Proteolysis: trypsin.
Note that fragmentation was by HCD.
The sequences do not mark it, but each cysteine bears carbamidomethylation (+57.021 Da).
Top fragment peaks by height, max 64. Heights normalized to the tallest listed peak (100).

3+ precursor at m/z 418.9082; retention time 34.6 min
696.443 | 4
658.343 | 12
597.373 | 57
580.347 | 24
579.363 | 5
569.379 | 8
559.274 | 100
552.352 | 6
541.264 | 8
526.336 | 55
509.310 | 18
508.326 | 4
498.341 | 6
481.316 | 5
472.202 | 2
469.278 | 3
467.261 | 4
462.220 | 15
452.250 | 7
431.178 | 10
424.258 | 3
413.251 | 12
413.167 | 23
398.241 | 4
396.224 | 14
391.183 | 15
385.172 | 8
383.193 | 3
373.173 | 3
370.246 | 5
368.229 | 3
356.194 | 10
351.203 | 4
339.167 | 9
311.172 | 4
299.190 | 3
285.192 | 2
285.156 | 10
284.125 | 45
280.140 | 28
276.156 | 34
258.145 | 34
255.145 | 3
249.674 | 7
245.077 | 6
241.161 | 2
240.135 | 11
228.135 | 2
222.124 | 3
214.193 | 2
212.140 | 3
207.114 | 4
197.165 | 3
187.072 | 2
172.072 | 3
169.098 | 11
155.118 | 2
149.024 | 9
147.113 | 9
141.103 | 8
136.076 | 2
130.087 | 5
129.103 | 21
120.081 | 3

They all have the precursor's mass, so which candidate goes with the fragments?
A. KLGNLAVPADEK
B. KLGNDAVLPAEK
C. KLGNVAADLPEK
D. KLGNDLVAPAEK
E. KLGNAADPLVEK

Candidate A, KLGNLAVPADEK. Looking at matched b and y ions, we get 12 for A, 3 for B, 3 for C, 4 for D and 3 for E.

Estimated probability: 0.99
Peak labels:
* 129.103 = y1-H2O
* 130.087 = y1-NH3
* 141.103 = b3-H2O^2+
* 147.113 = y1
* 169.098 = int. PA
* 172.072 = int. GN
* 187.072 = int. AD
* 214.193 = a2
* 228.135 = int. NL
* 245.077 = int. DE
* 258.145 = y2-H2O
* 276.156 = y2
* 280.140 = y5^2+
* 284.125 = int. PAD
* 285.156 = int. LGN
* 299.190 = b6^2+
* 356.194 = int. GNLA
* 373.173 = y3-H2O
* 383.193 = int. VPAD
* 391.183 = y3
* 396.224 = b4-NH3
* 398.241 = int. LGNL
* 413.167 = int. PADE
* 413.251 = b4
* 424.258 = b9-NH3^2+
* 462.220 = y4
* 498.341 = a5
* 508.326 = b5-H2O
* 509.310 = b5-NH3
* 526.336 = b5
* 541.264 = y5-H2O
* 559.274 = y5
* 569.379 = a6
* 579.363 = b6-H2O
* 580.347 = b6-NH3
* 597.373 = b6
* 658.343 = y6
* 696.443 = b7